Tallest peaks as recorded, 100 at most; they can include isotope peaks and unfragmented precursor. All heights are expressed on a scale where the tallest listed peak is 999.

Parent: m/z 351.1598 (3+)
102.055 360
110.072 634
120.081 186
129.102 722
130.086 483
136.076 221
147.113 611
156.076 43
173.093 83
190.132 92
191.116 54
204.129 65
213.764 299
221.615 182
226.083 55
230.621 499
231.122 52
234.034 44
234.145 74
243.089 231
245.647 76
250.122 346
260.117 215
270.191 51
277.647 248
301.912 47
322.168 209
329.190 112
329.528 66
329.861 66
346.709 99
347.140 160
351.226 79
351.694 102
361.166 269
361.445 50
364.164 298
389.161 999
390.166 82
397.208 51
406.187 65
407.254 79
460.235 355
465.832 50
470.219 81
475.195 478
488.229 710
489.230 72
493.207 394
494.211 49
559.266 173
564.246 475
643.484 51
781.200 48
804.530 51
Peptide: CREVAENCK (confident)
Mods: none | Calculated mass: 1050.4586 Da | Mass error: -1.0 ppm | Explained intensity: 64% | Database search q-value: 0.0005 | Protein: Isocitrate dehydrogenase [NAD] subunit alpha, mitochondrial (Idh3a, Q9D6R2) | Protein's organism: Mus musculus
Annotation: 102.055 (imm E) | 129.102 (y1-18) | 130.086 (y1-17) | 147.113 (y1) | 243.089 (b2-17) | 250.122 (y2) | 260.117 (b2) | 347.140 (y3-17) | 361.166 (a3) | 364.164 (y3) | 389.161 (b3) | 390.166 (b3 M+1) | 460.235 (a4) | 470.219 (b4-18) | 475.195 (y4-18) | 488.229 (b4) | 489.230 (b4 M+1) | 493.207 (y4) | 494.211 (y4 M+1) | 559.266 (b5) | 564.246 (y5)

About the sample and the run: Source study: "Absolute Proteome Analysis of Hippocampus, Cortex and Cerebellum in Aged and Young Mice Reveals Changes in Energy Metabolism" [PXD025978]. Sample: Mus musculus. Experimental condition: strain: C57BL/10J; extract: SDS lysate, MED FASP LysC and trypsin digest. Digestion of the proteins employed trypsin. Peptides were fragmented with HCD and the spectra were recorded on Q Exactive HF.